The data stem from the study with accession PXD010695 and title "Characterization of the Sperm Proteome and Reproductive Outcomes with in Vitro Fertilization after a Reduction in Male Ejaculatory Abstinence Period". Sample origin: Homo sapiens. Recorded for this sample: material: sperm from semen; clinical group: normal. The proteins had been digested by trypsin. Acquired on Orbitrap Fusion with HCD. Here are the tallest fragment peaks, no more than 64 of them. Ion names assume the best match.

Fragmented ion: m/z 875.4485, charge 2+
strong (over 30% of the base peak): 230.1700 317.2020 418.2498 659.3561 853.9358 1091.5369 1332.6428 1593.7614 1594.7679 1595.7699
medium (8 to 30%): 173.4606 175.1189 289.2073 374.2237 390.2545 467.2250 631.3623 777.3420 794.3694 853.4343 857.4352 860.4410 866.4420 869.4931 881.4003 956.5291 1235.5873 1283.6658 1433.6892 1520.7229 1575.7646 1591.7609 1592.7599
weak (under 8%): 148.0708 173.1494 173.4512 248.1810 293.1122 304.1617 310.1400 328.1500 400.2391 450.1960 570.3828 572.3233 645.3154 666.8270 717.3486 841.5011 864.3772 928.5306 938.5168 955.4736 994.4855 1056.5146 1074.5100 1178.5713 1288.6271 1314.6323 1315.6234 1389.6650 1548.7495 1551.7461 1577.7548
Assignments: 175.1189 -> y1; 230.1700 -> tag ion; 289.2073 -> a1; 293.1122 -> int EY; 304.1617 -> y2; 310.1400 -> int PTE-H2O; 317.2020 -> b1; 328.1500 -> int PTE; 390.2545 -> a2; 400.2391 -> b2-H2O; 418.2498 -> b2; 450.1960 -> y3-NH3; 467.2250 -> y3; 572.3233 -> b4; 631.3623 -> a5; 659.3561 -> b5; 666.8270 -> y12++; 717.3486 -> y13++; 777.3420 -> y6-NH3; 794.3694 -> y6; 841.5011 -> a7; 864.3772 -> y7-NH3; 866.4420 -> precursor-H2O++; 869.4931 -> b7; 881.4003 -> y7; 928.5306 -> a8; 938.5168 -> b8-H2O; 956.5291 -> b8; 994.4855 -> y8; 1074.5100 -> y9-NH3; 1091.5369 -> y9; 1178.5713 -> y10; 1235.5873 -> y11; 1283.6658 -> b11; 1314.6323 -> y12-H2O; 1315.6234 -> y12-NH3; 1332.6428 -> y12; 1433.6892 -> y13; 1575.7646 -> b13
Top hit: [TMT6plex]-STPGSPLSPTEYER (confident)
PTMs: a TMT 6/10/11-plex tag on the N-terminus | Chemical formula: C73[13C]4H121N18[15N]O27 | Theoretical neutral mass: 1748.8784 Da | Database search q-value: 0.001 | Source protein: Acrosin-binding protein (ACRBP, Q8NEB7) | Taxon: Homo sapiens | Measured neutral mass: 1748.882 Da | Termini: one end was not made by the enzyme | Order not fixed by the main ion series: P9-E11